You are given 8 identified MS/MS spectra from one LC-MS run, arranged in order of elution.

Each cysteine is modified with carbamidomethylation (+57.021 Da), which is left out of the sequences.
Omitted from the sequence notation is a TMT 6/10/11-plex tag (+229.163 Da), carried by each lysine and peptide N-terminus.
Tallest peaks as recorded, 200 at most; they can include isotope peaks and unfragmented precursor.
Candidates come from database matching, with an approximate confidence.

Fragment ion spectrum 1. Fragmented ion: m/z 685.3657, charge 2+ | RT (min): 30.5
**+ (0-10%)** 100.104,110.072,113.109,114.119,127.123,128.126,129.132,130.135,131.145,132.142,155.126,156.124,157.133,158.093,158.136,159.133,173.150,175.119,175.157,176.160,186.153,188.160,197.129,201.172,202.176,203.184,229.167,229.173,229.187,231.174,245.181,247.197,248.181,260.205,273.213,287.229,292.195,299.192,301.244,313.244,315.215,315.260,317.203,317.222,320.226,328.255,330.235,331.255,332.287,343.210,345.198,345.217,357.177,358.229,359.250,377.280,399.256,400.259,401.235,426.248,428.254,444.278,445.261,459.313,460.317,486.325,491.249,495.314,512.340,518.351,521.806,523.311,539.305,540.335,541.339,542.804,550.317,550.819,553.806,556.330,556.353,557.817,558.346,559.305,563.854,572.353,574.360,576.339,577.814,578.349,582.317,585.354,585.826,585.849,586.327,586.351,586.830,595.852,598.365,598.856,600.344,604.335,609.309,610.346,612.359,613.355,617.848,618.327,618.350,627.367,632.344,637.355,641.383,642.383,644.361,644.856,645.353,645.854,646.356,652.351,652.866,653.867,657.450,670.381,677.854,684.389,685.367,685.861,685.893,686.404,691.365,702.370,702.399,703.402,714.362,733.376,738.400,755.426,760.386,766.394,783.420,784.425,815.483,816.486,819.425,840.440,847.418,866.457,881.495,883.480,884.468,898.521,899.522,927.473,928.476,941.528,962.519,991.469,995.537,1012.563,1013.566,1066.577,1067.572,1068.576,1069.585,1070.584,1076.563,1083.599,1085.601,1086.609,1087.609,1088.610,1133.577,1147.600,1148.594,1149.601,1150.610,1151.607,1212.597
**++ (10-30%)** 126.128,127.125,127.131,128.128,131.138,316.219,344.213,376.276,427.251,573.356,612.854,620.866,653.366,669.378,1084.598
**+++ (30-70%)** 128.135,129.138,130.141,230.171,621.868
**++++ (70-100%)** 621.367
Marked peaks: {"126.128": "tag reporter", "127.123": "tag reporter", "127.125": "tag reporter", "127.131": "tag reporter", "128.126": "tag reporter", "128.128": "tag reporter", "128.135": "tag reporter", "129.132": "tag reporter", "129.138": "tag reporter", "130.135": "tag reporter", "130.141": "tag reporter", "131.138": "tag reporter", "131.145": "tag reporter", "132.142": "tag reporter M+1", "230.171": "cleaved tag", "231.174": "cleaved tag M+1", "316.219": "a1", "317.222": "a1 M+1", "344.213": "b1", "345.217": "b1 M+1", "359.250": "y1-17", "376.276": "y1", "377.280": "y1 M+1", "427.251": "b2-64", "428.254": "b2-64 M+1", "459.313": "y2-64", "460.317": "y2-64 M+1", "491.249": "b2", "523.311": "y2", "540.335": "b3-64", "541.339": "b3-64 M+1", "573.356": "y3-64", "574.360": "y3-64 M+1", "576.339": "a3", "586.327": "b3-18", "604.335": "b3", "637.355": "y3", "653.366": "parent-64^2+", "653.867": "parent-64^2+ M+1", "669.378": "b4-64", "670.381": "b4-64 M+1", "685.367": "parent^2+", "702.399": "y4-64", "703.402": "y4-64 M+1", "733.376": "b4", "766.394": "y4", "783.420": "b5-64", "784.425": "b5-64 M+1", "815.483": "y5-64", "816.486": "y5-64 M+1", "819.425": "a5", "847.418": "b5", "962.519": "y6-64"}
Candidate peptides: {"NM[+15.9949]LENM[+15.9949]K": 0.90}
Molecular formula: C51[13C]8H102N12[15N]2O18S2

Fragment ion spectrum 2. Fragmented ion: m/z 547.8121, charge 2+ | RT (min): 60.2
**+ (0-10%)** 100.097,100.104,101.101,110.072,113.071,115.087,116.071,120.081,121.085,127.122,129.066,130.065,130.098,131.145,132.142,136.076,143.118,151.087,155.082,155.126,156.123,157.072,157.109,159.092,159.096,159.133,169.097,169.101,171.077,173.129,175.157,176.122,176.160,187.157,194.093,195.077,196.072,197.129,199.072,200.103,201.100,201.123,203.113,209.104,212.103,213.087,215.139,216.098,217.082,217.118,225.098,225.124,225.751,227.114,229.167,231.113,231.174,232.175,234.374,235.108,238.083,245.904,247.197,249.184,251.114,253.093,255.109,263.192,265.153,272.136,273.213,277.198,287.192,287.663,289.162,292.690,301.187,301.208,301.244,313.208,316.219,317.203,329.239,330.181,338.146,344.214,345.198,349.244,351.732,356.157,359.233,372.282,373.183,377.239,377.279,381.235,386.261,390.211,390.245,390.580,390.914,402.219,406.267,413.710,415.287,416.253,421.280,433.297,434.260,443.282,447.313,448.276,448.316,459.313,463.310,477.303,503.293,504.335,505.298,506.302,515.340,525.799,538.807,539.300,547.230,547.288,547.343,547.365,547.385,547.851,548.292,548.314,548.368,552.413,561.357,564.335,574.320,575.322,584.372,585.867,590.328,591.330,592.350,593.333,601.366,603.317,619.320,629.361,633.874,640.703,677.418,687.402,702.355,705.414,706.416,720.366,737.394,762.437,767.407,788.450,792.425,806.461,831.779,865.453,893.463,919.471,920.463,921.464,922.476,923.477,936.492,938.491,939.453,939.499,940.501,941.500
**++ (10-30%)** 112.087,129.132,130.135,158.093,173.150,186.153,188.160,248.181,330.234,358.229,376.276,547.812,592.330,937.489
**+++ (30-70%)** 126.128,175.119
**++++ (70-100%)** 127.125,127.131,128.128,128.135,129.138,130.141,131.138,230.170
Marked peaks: {"112.087": "imm. R-17", "120.081": "imm. F", "121.085": "imm. F M+1", "126.128": "tag reporter", "127.122": "tag reporter", "127.125": "tag reporter", "127.131": "tag reporter", "128.128": "tag reporter", "128.135": "tag reporter", "129.132": "tag reporter", "129.138": "tag reporter", "130.135": "tag reporter", "130.141": "tag reporter", "131.138": "tag reporter", "131.145": "tag reporter", "132.142": "tag reporter M+1", "157.109": "y1-18", "158.093": "y1-17", "159.096": "y1-17 M+1", "175.119": "y1", "176.122": "y1 M+1", "230.170": "cleaved tag", "231.174": "cleaved tag M+1", "232.175": "cleaved tag M+2", "272.136": "y2-17", "289.162": "y2", "330.234": "a1", "358.229": "b1", "359.233": "b1 M+1", "373.183": "y3-17", "390.211": "y3", "477.303": "a2", "503.293": "y4", "505.298": "b2", "506.302": "b2 M+1", "538.807": "parent-18^2+", "539.300": "parent-17^2+", "547.812": "parent^2+", "548.314": "parent^2+ M+1", "564.335": "a3", "574.320": "b3-18", "575.322": "b3-18 M+1", "590.328": "y5", "591.330": "y5 M+1", "592.330": "b3", "593.333": "b3 M+1", "677.418": "a4", "687.402": "b4-18", "705.414": "b4", "706.416": "b4 M+1", "720.366": "y6-17", "737.394": "y6", "788.450": "b5-18", "806.461": "b5"}
Candidate peptides: {"QFSLTNR": 0.98}
Molecular formula: C45[13C]4H80N13[15N]O14

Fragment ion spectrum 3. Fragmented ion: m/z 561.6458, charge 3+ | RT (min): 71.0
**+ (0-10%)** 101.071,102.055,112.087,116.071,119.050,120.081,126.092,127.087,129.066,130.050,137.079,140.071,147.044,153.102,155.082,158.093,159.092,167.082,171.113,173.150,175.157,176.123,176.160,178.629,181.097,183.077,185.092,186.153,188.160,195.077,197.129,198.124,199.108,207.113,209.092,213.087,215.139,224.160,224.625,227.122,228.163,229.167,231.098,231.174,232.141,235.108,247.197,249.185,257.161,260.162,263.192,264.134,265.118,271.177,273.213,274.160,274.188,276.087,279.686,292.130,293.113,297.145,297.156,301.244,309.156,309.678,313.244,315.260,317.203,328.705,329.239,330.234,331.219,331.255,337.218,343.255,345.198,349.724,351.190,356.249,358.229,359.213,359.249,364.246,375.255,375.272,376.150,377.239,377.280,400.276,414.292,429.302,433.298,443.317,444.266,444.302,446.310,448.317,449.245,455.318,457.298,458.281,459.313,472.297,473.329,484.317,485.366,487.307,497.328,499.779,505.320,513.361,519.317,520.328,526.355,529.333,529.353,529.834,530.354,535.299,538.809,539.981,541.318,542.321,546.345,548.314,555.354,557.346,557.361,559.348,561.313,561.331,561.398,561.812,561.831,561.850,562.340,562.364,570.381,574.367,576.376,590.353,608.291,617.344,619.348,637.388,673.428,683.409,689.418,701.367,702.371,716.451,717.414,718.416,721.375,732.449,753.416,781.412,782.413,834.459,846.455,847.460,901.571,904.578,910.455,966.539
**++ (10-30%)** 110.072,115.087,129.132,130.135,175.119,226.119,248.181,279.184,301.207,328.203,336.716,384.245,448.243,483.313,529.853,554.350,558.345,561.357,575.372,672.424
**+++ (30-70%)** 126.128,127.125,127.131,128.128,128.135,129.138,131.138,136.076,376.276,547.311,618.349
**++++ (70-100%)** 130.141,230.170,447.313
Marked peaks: {"101.071": "imm. Q", "102.055": "imm. E", "126.128": "tag reporter", "127.125": "tag reporter", "127.131": "tag reporter", "128.128": "tag reporter", "128.135": "tag reporter", "129.132": "tag reporter", "129.138": "tag reporter", "130.135": "tag reporter", "130.141": "tag reporter", "131.138": "tag reporter", "136.076": "imm. Y", "137.079": "imm. Y M+1", "171.113": "int(VA)", "181.097": "int(TP-18)", "198.124": "int(PQ-28)", "199.108": "int(TP)", "207.113": "int(AY-28)", "213.087": "int(ET-18)", "224.160": "y2^2+", "226.119": "int(PQ)", "227.122": "int(PQ) M+1", "230.170": "cleaved tag", "231.098": "int(ET)", "231.174": "cleaved tag M+1", "235.108": "int(AY)", "265.118": "int(YE-28)", "273.213": "a1", "293.113": "int(YE)", "297.156": "int(PQA)", "301.207": "b1", "328.203": "y4-17^2+", "328.705": "y4-17^2+ M+1", "336.716": "y4^2+", "337.218": "y4^2+ M+1", "359.249": "y1-17", "376.276": "y1", "377.280": "y1 M+1", "384.245": "b2-64", "429.302": "y2-18", "447.313": "y2", "448.243": "b2", "448.317": "y2 M+1", "449.245": "b2 M+1", "483.313": "b3-64", "484.317": "b3-64 M+1", "519.317": "a3", "547.311": "b3", "548.314": "b3 M+1", "554.350": "b4-64", "555.354": "b4-64 M+1", "557.361": "y3-18", "558.345": "y3-17", "559.348": "y3-17 M+1", "575.372": "y3", "576.376": "y3 M+1", "590.353": "a4", "618.349": "b4", "619.348": "b4 M+1", "672.424": "y4", "673.428": "y4 M+1", "717.414": "b5-64", "718.416": "b5-64 M+1", "753.416": "a5", "781.412": "b5", "782.413": "b5 M+1", "846.455": "b6-64", "847.460": "b6-64 M+1", "910.455": "b6"}
Candidate peptides: {"AM[+15.9949]VAYETPQAK": 0.99}
Molecular formula: C69[13C]8H125N15[15N]2O22S

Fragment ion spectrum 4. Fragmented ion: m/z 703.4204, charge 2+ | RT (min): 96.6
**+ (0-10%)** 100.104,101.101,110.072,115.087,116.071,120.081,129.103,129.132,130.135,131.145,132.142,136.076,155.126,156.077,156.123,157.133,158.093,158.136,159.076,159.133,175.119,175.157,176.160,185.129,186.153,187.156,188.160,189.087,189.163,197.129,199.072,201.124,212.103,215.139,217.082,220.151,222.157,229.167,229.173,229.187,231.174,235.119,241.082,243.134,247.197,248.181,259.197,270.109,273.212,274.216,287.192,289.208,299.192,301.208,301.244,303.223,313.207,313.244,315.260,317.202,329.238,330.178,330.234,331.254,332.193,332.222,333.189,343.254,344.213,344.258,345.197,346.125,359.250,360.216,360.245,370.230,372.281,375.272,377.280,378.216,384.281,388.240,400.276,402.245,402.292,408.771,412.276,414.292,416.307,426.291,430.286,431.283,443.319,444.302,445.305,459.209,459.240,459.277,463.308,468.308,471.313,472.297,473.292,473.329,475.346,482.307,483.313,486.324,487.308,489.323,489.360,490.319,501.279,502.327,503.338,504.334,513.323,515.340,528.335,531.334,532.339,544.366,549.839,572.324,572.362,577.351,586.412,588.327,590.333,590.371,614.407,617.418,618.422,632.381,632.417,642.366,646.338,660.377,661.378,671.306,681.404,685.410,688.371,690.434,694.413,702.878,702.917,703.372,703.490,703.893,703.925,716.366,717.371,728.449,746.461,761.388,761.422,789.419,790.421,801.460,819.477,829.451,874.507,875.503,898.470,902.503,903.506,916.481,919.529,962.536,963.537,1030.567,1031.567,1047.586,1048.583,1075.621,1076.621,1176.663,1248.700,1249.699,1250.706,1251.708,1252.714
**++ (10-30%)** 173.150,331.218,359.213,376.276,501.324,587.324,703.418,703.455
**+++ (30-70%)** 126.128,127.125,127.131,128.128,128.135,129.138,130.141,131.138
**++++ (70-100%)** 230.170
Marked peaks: {"126.128": "tag reporter", "127.125": "tag reporter", "127.131": "tag reporter", "128.128": "tag reporter", "128.135": "tag reporter", "129.132": "tag reporter", "129.138": "tag reporter", "130.135": "tag reporter", "130.141": "tag reporter", "131.138": "tag reporter", "131.145": "tag reporter", "132.142": "tag reporter M+1", "230.170": "cleaved tag", "231.174": "cleaved tag M+1", "303.223": "a1", "331.218": "b1", "332.222": "b1 M+1", "346.125": "int(SEE)", "359.250": "y1-17", "376.276": "y1", "377.280": "y1 M+1", "416.307": "a2", "426.291": "b2-18", "444.302": "b2", "445.305": "b2 M+1", "459.209": "int(LSEE)", "486.324": "y2-18", "487.308": "y2-17", "503.338": "a3", "504.334": "y2", "513.323": "b3-18", "531.334": "b3", "532.339": "b3 M+1", "617.418": "y3", "618.422": "y3 M+1", "632.381": "a4", "642.366": "b4-18", "660.377": "b4", "661.378": "b4 M+1", "694.413": "parent-18^2+", "703.418": "parent^2+", "728.449": "y4-18", "746.461": "y4", "761.422": "a5", "789.419": "b5", "790.421": "b5 M+1", "874.507": "a6", "875.503": "y5", "902.503": "b6", "903.506": "b6 M+1", "962.536": "y6", "963.537": "y6 M+1", "1030.567": "b7", "1031.567": "b7 M+1", "1075.621": "y7", "1076.621": "y7 M+1"}
Candidate peptides: {"TLSEELQK": 0.99}
Molecular formula: C56[13C]8H110N12[15N]2O20
Looks chimeric with: ELDELSNK [z=2] - b2 472.297, y2 490.319, y3 577.351, b3 587.324, y4 690.434, b4 716.366, y5 819.477, b5 829.451, b6 916.481, y7 1047.586

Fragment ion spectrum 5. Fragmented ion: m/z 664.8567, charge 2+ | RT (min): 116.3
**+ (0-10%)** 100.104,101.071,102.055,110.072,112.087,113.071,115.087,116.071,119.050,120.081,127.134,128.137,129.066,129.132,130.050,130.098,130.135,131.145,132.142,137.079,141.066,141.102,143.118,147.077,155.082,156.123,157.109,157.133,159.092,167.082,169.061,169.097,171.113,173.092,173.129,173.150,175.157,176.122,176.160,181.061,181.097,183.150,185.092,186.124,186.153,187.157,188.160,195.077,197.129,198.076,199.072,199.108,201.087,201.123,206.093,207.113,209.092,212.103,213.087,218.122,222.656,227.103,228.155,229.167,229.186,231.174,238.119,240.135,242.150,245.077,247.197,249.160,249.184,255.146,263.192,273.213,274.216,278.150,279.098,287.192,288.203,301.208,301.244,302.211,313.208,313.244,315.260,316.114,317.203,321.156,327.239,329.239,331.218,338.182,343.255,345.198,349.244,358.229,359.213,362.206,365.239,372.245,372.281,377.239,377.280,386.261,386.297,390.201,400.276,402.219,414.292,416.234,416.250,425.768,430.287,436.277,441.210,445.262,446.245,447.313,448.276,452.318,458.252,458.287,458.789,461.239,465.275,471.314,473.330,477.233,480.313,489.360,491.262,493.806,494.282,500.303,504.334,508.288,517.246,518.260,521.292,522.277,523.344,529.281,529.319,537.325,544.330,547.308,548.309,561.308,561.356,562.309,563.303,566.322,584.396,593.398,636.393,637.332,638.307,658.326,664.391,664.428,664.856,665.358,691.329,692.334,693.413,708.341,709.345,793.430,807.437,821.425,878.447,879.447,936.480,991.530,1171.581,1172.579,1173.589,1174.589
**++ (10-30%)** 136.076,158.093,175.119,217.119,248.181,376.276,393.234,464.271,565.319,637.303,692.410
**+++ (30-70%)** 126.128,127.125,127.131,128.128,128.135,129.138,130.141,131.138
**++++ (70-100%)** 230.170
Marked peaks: {"102.055": "imm. E", "112.087": "imm. R-17", "126.128": "tag reporter", "127.125": "tag reporter", "127.131": "tag reporter", "127.134": "tag reporter", "128.128": "tag reporter", "128.135": "tag reporter", "128.137": "tag reporter", "129.132": "tag reporter", "129.138": "tag reporter", "130.135": "tag reporter", "130.141": "tag reporter", "131.138": "tag reporter", "131.145": "tag reporter", "132.142": "tag reporter M+1", "136.076": "imm. Y", "137.079": "imm. Y M+1", "157.109": "y1-18", "158.093": "y1-17", "175.119": "y1", "176.122": "y1 M+1", "230.170": "cleaved tag", "231.174": "cleaved tag M+1", "242.150": "int(AIG)", "316.114": "int(EDA)", "321.156": "y2-17", "338.182": "y2", "365.239": "a1", "393.234": "b1", "491.262": "y4-17", "494.282": "a2", "508.288": "y4", "522.277": "b2", "637.303": "b3", "638.307": "b3 M+1", "664.856": "parent^2+", "665.358": "parent^2+ M+1", "692.410": "y6", "693.413": "y6 M+1", "708.341": "b4", "709.345": "b4 M+1", "793.430": "a5", "807.437": "y7", "821.425": "b5", "878.447": "b6", "879.447": "b6 M+1", "936.480": "y8", "991.530": "b7"}
Candidate peptides: {"YEDAIGIYR": 0.99}
Molecular formula: C58[13C]4H94N13[15N]O18

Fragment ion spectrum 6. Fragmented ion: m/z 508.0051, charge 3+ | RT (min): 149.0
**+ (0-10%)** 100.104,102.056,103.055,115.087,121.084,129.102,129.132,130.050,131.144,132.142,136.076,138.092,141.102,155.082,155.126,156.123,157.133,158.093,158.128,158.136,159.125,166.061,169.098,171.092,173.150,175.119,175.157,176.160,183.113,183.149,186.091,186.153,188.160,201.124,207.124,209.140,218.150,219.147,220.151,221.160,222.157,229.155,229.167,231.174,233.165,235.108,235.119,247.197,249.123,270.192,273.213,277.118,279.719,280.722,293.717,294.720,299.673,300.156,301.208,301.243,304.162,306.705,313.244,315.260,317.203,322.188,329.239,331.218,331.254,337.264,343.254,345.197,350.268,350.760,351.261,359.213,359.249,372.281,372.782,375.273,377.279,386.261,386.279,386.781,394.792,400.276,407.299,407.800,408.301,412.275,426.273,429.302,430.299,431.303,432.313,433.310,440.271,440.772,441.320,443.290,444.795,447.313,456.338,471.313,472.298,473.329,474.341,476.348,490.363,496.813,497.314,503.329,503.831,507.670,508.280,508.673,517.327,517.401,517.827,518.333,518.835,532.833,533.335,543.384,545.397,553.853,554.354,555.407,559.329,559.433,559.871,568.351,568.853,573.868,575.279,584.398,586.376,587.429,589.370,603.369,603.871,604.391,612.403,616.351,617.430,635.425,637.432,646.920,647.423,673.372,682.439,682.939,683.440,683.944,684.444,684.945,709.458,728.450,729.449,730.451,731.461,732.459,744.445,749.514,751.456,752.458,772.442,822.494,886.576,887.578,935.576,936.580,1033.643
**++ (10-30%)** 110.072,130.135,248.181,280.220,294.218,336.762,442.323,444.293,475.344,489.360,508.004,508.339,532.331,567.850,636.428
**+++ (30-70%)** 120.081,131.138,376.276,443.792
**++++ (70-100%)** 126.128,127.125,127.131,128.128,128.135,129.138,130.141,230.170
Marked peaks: {"120.081": "imm. F", "121.084": "imm. F M+1", "126.128": "tag reporter", "127.125": "tag reporter", "127.131": "tag reporter", "128.128": "tag reporter", "128.135": "tag reporter", "129.132": "tag reporter", "129.138": "tag reporter", "130.135": "tag reporter", "130.141": "tag reporter", "131.138": "tag reporter", "131.144": "tag reporter", "132.142": "tag reporter M+1", "230.170": "cleaved tag", "231.174": "cleaved tag M+1", "294.218": "b1^2+", "294.720": "b1^2+ M+1", "300.156": "int(LAD)", "350.760": "b2^2+", "351.261": "b2^2+ M+1", "359.249": "y1-17", "376.276": "y1", "377.279": "y1 M+1", "386.279": "b3^2+", "386.781": "b3^2+ M+1", "443.792": "b4^2+", "444.293": "b4^2+ M+1", "444.795": "b4^2+ M+2", "489.360": "y2", "490.363": "y2 M+1", "508.004": "parent^3+", "508.339": "parent^3+ M+1", "508.673": "parent^3+ M+2", "517.327": "b5^2+", "517.827": "b5^2+ M+1", "559.433": "a1", "573.868": "b6^2+", "587.429": "b1", "636.428": "y3", "637.432": "y3 M+1", "751.456": "y4", "752.458": "y4 M+1", "822.494": "y5", "886.576": "b4", "887.578": "b4 M+1", "935.576": "y6", "936.580": "y6 M+1", "1033.643": "b5"}
Candidate peptides: {"KLADFLK": 0.99}
Molecular formula: C64[13C]12H127N12[15N]3O16

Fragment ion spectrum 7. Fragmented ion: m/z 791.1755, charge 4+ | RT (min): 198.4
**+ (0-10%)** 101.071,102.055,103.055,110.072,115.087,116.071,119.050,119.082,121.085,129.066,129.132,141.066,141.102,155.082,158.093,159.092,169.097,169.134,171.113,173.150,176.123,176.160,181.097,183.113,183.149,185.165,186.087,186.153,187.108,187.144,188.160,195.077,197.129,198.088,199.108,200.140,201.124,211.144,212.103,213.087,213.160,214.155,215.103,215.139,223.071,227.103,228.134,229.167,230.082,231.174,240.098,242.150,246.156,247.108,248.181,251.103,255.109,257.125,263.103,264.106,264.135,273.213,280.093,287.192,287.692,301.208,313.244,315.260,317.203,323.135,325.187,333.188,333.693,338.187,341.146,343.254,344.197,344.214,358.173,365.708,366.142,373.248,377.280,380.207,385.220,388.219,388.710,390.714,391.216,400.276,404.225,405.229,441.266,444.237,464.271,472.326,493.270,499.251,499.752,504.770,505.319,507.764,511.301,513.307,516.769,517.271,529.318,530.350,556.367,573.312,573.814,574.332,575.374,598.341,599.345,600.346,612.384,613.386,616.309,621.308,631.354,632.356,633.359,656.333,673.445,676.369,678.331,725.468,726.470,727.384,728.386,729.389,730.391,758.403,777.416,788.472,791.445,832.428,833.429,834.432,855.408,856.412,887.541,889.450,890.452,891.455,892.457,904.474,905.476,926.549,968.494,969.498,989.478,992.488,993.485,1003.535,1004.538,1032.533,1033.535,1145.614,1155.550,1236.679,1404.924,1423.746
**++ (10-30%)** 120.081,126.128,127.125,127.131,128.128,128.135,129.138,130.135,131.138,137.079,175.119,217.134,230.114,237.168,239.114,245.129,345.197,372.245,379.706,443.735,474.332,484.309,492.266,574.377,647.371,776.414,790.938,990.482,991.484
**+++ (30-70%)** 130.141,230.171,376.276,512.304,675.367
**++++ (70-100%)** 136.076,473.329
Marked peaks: {"101.071": "imm. Q", "102.055": "imm. E", "120.081": "imm. F", "121.085": "imm. F M+1", "126.128": "tag reporter", "127.125": "tag reporter", "127.131": "tag reporter", "128.128": "tag reporter", "128.135": "tag reporter", "129.132": "tag reporter", "129.138": "tag reporter", "130.135": "tag reporter", "130.141": "tag reporter", "131.138": "tag reporter", "136.076": "imm. Y", "137.079": "imm. Y M+1", "141.102": "int(PA-28)", "155.082": "int(GP)", "158.093": "int(GQ-28)", "169.097": "int(PA)", "171.113": "int(TP-28)", "181.097": "int(TP-18)", "183.113": "int(VT-18)", "183.149": "int(LP-28)", "185.165": "int(IV-28)", "186.087": "int(GQ)", "187.108": "int(VS)", "187.144": "int(TI-28)", "197.129": "int(TI-18)", "199.108": "int(TP)", "201.124": "int(VT)", "211.144": "int(LP)", "212.103": "int(TQ-18)", "213.160": "int(IV)", "214.155": "int(QL-28)", "215.103": "int(VD)", "215.139": "int(TI)", "217.134": "int(PF-28)", "230.114": "int(TQ)", "230.171": "cleaved tag", "231.174": "cleaved tag M+1", "237.168": "y2^2+", "242.150": "int(QL)", "245.129": "int(PF)", "257.125": "int(QQ)", "287.192": "b1", "344.197": "int(PFV)", "344.214": "b2", "358.173": "int(TQQ)", "376.276": "y1", "377.280": "y1 M+1", "441.266": "b3", "473.329": "y2", "474.332": "y2 M+1", "484.309": "a4", "512.304": "b4", "513.307": "b4 M+1", "556.367": "y3-18", "574.377": "y3", "616.309": "int(PFVSGQ)", "647.371": "a5", "673.445": "y4", "675.367": "b5", "676.369": "b5 M+1", "758.403": "b6-18", "776.414": "b6", "777.416": "b6 M+1", "788.472": "y5", "887.541": "y6", "904.474": "b7", "905.476": "b7 M+1", "1004.538": "a8", "1032.533": "b8", "1033.535": "b8 M+1", "1145.614": "b9"}
Candidate peptides: {"GGPAYTQQLPFVSGQEGGGTIVDVTPK": 0.90}
Molecular formula: C136[13C]8H227N33[15N]2O44

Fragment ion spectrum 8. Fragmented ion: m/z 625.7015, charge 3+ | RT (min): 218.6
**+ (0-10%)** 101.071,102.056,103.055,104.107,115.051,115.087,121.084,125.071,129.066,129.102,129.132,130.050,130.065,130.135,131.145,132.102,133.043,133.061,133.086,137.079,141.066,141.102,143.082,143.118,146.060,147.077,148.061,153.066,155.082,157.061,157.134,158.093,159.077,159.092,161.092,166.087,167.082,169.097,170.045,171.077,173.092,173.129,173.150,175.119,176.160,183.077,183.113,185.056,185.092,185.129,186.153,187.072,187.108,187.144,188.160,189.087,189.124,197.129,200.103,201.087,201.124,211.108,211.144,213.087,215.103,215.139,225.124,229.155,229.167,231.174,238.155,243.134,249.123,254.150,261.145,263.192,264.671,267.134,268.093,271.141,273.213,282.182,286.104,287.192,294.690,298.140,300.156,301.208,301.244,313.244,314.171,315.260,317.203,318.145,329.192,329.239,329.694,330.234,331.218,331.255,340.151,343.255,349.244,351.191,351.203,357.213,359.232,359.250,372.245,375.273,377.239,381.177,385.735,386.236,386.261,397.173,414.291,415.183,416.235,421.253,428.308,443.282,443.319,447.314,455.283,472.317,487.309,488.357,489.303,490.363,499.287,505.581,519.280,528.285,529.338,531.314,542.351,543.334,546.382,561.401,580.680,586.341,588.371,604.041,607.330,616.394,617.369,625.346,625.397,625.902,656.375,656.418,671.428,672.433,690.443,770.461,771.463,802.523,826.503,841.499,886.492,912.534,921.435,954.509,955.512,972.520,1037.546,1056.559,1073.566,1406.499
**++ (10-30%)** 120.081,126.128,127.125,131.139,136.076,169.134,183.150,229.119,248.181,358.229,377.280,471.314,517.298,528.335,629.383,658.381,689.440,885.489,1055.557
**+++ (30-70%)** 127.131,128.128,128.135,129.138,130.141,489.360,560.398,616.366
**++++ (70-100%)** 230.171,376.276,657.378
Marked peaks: {"102.056": "imm. E", "126.128": "tag reporter", "127.125": "tag reporter", "127.131": "tag reporter", "128.128": "tag reporter", "128.135": "tag reporter", "129.132": "tag reporter", "129.138": "tag reporter", "130.135": "tag reporter", "130.141": "tag reporter", "131.139": "tag reporter", "131.145": "tag reporter", "157.134": "int(AL-28)", "159.077": "int(GE-28)", "161.092": "int(ST-28)", "171.077": "int(ST-18)", "173.092": "int(EA-28)", "183.077": "int(EA-18)", "185.129": "int(AL)", "187.072": "int(GE)", "187.144": "int(TI-28)", "189.087": "int(ST)", "197.129": "int(TI-18)", "201.087": "int(EA)", "201.124": "int(LD-28)", "215.139": "int(TI)", "225.124": "int(EL-18)", "229.119": "int(LD)", "230.171": "cleaved tag", "231.174": "cleaved tag M+1", "243.134": "int(EL)", "287.192": "b1", "300.156": "int(LGE)", "314.171": "int(IEA)", "330.234": "a2", "358.229": "b2", "359.232": "b2 M+1", "359.250": "y1-17", "376.276": "y1", "377.280": "y1 M+1", "415.183": "int(GELD)", "443.282": "y6-18^2+", "443.319": "a3", "471.314": "b3", "472.317": "b3 M+1", "489.360": "y2", "490.363": "y2 M+1", "528.335": "b4", "529.338": "b4 M+1", "560.398": "y3", "561.401": "y3 M+1", "629.383": "a5", "657.378": "b5", "658.381": "b5 M+1", "671.428": "y4-18", "672.433": "y4-18 M+1", "689.440": "y4", "690.443": "y4 M+1", "770.461": "b6", "771.463": "b6 M+1", "802.523": "y5", "885.489": "b7", "886.492": "b7 M+1", "954.509": "b8-18", "955.512": "b8-18 M+1", "972.520": "b8", "1055.557": "b9-18", "1056.559": "b9-18 M+1", "1073.566": "b9"}
Candidate peptides: {"GALGELDSTIEALK": 0.99}
Molecular formula: C77[13C]8H145N17[15N]2O27

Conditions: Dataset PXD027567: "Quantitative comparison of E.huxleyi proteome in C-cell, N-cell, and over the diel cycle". Sample: Emiliania huxleyi. Proteins were cut into peptides with trypsin. Fragment spectra were generated by HCD and measured on Q Exactive HF.